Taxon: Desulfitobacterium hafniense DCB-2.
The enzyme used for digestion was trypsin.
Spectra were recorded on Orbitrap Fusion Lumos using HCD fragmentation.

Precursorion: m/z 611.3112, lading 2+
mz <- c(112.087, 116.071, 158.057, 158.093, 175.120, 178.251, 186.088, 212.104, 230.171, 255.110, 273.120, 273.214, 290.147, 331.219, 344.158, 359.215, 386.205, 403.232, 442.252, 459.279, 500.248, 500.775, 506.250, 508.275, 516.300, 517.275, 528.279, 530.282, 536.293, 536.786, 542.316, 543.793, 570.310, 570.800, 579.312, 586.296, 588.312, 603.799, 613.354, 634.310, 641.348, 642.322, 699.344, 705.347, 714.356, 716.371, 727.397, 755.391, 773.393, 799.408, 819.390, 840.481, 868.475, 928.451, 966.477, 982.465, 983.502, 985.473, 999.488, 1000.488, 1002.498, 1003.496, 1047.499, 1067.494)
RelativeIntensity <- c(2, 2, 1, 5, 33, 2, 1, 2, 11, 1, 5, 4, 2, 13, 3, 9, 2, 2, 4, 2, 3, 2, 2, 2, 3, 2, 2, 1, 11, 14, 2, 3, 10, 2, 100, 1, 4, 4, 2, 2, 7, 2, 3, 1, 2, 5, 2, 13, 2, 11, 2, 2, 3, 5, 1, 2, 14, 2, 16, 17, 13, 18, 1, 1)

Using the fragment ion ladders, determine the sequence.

The uncharged mass of the precursor at m/z 611.3112 (2+) is 1220.608 Da.

From the C-terminus, the y series, with water plus one proton (19.018) as its origin:
y1 175.120: +156.102 = R
y2 290.147: +115.027 = D
y3 403.232: +113.085 = L/I
y4 517.275: +114.043 = N
y5 588.312: +71.037 = A
y6 716.371: +128.059 = Q
Gap between the last y ion and the whole peptide (MH+): 505.24 = maybe E + M(+15.99), after taking off the terminal +229.16; order not shown

Here is the b series, read from the N-terminus and starting from a proton (1.007):
b1 359.215: +358.208 = E with the terminal +229.16
b2 506.250: +147.035 = M(+15.99)
b3 634.310: +128.060 = Q
b4 705.347: +71.037 = A
b5 819.390: +114.043 = N
b7 1047.499: +228.109 = maybe D + L/I, or E + V, or M + P; order not shown
From the final b ion to the whole peptide (MH+ minus water): 156.11 = R

Result: (tmt)-EM(ox)QANLDR, 1220.602 Da (calculated). These steps cannot tell L from I.

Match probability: 99%
Assignments:
m/z 175.12: y1
m/z 290.15: y2
m/z 403.23: y3
m/z 517.28: y4
m/z 588.31: y5
m/z 716.37: y6
m/z 359.22: b1
m/z 506.25: b2
m/z 634.31: b3
m/z 705.35: b4
m/z 819.39: b5
m/z 1047.50: b7
m/z 158.09: y1-NH3
m/z 273.12: y2-NH3
m/z 386.21: y3-NH3
m/z 500.25: y4-NH3
m/z 699.34: y6-NH3
m/z 799.41: y7-CH4SO
m/z 442.25: b2-CH4SO
m/z 570.31: b3-CH4SO
m/z 641.35: b4-CH4SO
m/z 755.39: b5-CH4SO
m/z 868.48: b6-CH4SO
m/z 983.50: b7-CH4SO
m/z 331.22: a1
m/z 579.31: precursor-CH4SO++
m/z 112.09: immonium R-NH3
m/z 230.17: whole tag